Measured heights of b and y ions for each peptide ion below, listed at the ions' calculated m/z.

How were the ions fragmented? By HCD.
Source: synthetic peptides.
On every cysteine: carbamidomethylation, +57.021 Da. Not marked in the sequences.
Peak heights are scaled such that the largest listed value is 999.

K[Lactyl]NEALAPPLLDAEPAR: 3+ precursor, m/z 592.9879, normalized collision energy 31
172.11 5 y_3²⁺
175.12 563 y_1
246.16 30 y_2
314.67 9 b_5²⁺
315.17 191 b_2
343.21 424 y_3
350.19 75 b_6²⁺
386.20 77 y_7²⁺
398.71 286 b_7²⁺
444.21 169 b_3
447.24 172 b_8²⁺
472.25 104 y_4
491.27 162 y_9²⁺
515.25 130 b_4
539.80 999 y_10²⁺
543.29 826 y_5
560.32 14 b_10²⁺
628.33 146 b_5
658.32 994 y_6
699.37 949 b_6
766.40 17 b_14²⁺
771.40 576 y_7
788.92 31 y_15²⁺
796.42 231 b_7
884.48 324 y_8
981.54 474 y_9
1006.56 68 b_9
1078.59 44 y_10
1119.64 14 b_10
1149.63 17 y_11

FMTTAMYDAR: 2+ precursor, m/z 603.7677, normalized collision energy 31
175.12 999 y_1
246.16 819 y_2
279.12 273 b_2
328.15 5 y_5²⁺
361.18 127 y_3
380.16 77 b_3
524.25 128 y_4
552.25 31 b_5
655.29 199 y_5
726.32 301 y_6
827.37 138 y_7
928.42 331 y_8
1059.46 43 y_9

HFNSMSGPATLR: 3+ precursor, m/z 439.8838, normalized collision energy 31
175.12 968 y_1
279.17 407 y_5²⁺
285.13 441 b_2
288.20 999 y_2
307.68 20 y_6²⁺
309.13 77 b_5²⁺
352.64 52 b_6²⁺
389.25 266 y_3
460.29 510 y_4
486.21 465 b_4
557.34 493 y_5
614.36 188 y_6
617.25 62 b_5
701.39 308 y_7
704.28 68 b_6
761.30 28 b_7

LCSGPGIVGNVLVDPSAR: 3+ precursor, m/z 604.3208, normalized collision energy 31
175.12 150 y_1
215.62 65 y_4²⁺
246.16 15 y_2
273.14 29 y_5²⁺
274.12 160 b_2
333.19 13 y_3
361.15 8 b_3
379.21 8 y_7²⁺
418.18 6 b_4
430.24 999 y_4
485.77 4 y_9²⁺
515.23 7 b_5
545.27 284 y_5
572.25 128 b_6
644.34 371 y_6
685.33 271 b_7
757.42 453 y_7
769.42 16 y_16²⁺
784.40 87 b_8
841.42 38 b_9
856.49 99 y_8
955.47 86 b_10
970.53 38 y_9
1027.55 75 y_10
1054.54 35 b_11
1126.62 8 y_11
1167.62 4 b_12
1450.80 5 y_15

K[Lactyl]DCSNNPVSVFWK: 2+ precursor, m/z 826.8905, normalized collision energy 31
147.11 669 y_1
316.15 999 b_2
333.19 619 y_2
480.26 911 y_3
579.33 163 y_4
666.36 421 y_5
726.83 234 y_12²⁺
753.84 17 b_12²⁺
862.48 587 y_7
976.53 125 y_8
1090.57 7 y_9
1177.60 44 y_10
1452.66 19 y_12

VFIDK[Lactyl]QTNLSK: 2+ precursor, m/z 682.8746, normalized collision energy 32
147.11 225 y_1
234.14 359 y_2
247.14 999 b_2
347.23 90 y_3
360.23 38 b_3
445.75 78 y_7²⁺
461.27 109 y_4
475.26 29 b_4
503.26 49 y_8²⁺
559.81 112 y_9²⁺
562.32 299 y_5
675.37 20 b_5
690.38 315 y_6
803.43 20 b_6
890.49 191 y_7
1005.52 697 y_8
1018.52 14 b_8
1118.61 476 y_9
1131.60 9 b_9
1265.67 59 y_10

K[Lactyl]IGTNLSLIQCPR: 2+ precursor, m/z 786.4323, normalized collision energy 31
175.12 999 y_1
272.17 506 y_2
314.21 511 b_2
371.23 203 b_3
472.28 104 b_4
586.32 178 b_5
629.83 10 y_11²⁺
673.35 36 y_5
699.40 121 b_6
873.46 38 y_7
899.52 24 b_8
986.55 19 y_8
1258.66 187 y_11
1300.69 27 b_11
1397.75 11 b_12

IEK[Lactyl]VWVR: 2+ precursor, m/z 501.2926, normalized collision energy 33
175.12 369 y_1
243.13 431 b_2
274.19 169 y_2
280.17 21 y_4²⁺
380.23 50 y_5²⁺
443.25 224 b_3
460.27 550 y_3
542.32 33 b_4
559.34 676 y_4
759.45 999 y_5
888.49 806 y_6

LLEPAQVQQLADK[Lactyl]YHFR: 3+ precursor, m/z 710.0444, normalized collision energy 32
175.12 291 y_1
227.18 999 b_2
322.19 241 y_2
356.22 204 b_3
411.72 51 y_5²⁺
453.27 13 b_4
459.25 190 y_3
504.75 43 y_7²⁺
561.29 35 y_8²⁺
622.31 189 y_4
689.35 160 y_10²⁺
738.88 31 y_11²⁺
751.43 25 b_7
802.91 54 y_12²⁺
822.43 176 y_5
835.44 48 b_14²⁺
838.43 72 y_13²⁺
886.96 369 y_14²⁺
903.97 14 b_15²⁺
937.45 169 y_6
951.48 110 y_15²⁺
1007.55 2 b_9
1008.02 24 y_16²⁺
1008.49 373 y_7
1120.64 4 b_10
1121.57 126 y_8
1191.67 2 b_11
1249.63 127 y_9
1377.69 142 y_10
1476.76 58 y_11
1604.82 19 y_12